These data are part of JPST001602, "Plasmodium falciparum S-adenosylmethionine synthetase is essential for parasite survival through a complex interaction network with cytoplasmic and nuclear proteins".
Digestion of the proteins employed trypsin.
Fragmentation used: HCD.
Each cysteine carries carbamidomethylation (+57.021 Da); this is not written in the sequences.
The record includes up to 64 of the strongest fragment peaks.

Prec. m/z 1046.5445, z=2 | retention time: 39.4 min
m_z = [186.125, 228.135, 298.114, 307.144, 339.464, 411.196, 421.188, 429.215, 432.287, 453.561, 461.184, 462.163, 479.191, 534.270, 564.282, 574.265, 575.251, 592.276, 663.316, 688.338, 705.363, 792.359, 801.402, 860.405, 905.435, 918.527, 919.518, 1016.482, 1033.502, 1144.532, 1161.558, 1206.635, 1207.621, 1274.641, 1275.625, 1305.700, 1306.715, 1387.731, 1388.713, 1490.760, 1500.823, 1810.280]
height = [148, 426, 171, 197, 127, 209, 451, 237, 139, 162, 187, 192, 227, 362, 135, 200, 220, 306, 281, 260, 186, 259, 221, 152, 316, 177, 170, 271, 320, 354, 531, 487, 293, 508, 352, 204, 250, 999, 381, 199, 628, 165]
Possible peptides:
#1 INNSYILLQQIEELNCK 99%
Mods: only the fixed ones
Calculated mass: 2091.0670 Da
Precursor mass error: +3.5 ppm
Share of listed intensity explained: 65%
Bonds covered: 13 of 16
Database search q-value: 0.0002
Termini: one end was not made by the enzyme
Annotated peaks: 228.135: b(2); 307.144: y(2); 411.196: b(4)-H2O; 421.188: y(3); 429.215: b(4); 479.191: int(NNSY); 534.270: y(4); 564.282: a(5); 574.265: b(5)-H2O; 575.251: b(5)-NH3; 592.276: b(5); 663.316: y(5); 688.338: b(6)-NH3; 705.363: b(6); 792.359: y(6); 905.435: y(7); 1016.482: y(8)-NH3; 1033.502: y(8); 1144.532: y(9)-NH3; 1161.558: y(9); 1274.641: y(10); 1387.731: y(11); 1500.823: y(12)